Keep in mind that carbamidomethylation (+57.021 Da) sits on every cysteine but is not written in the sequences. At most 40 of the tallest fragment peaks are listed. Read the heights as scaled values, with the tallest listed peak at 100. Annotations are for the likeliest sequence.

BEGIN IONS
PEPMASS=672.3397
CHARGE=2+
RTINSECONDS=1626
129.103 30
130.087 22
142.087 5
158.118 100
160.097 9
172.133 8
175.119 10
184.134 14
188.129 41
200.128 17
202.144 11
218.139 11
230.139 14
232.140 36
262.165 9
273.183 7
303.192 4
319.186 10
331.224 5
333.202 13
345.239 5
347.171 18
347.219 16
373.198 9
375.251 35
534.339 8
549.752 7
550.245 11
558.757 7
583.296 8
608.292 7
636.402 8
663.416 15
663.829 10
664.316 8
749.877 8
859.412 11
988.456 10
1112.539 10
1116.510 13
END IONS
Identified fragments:
175.119	y1
232.140	y2
347.171	y3
583.296	y5
859.412	y7
988.456	y8
1116.510	y9
558.757	y9²⁺
608.292	y10²⁺
1112.539	b9
549.752	y9-H2O²⁺
550.245	y9-NH3²⁺
663.829	parent-NH3²⁺
Best hit: KVQEFEHVN(+0.98)GR
Conf.: very strong
Monoisotopic mass: 1342.6630 Da | Precursor mass error: +1.4 ppm | Explained intensity: 26% | Bonds covered: 8 of 10 | Protein: Chromodomain-helicase-DNA-binding protein 4 (CHD4, Q14839) | Species: Homo sapiens | Order not fixed by the main ion series: F5-E6, H7-V8

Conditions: The specimen is from Homo sapiens. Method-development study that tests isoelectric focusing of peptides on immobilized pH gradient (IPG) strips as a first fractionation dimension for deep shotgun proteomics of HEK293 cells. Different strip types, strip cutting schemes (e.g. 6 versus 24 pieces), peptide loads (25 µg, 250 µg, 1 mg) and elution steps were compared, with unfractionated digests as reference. The sample: run type: fraction series; strain: HEK293; material: cells; dose: 250 µg peptide; fraction: 04. Digestion protease: trypsin. Ions fragmented via HCD.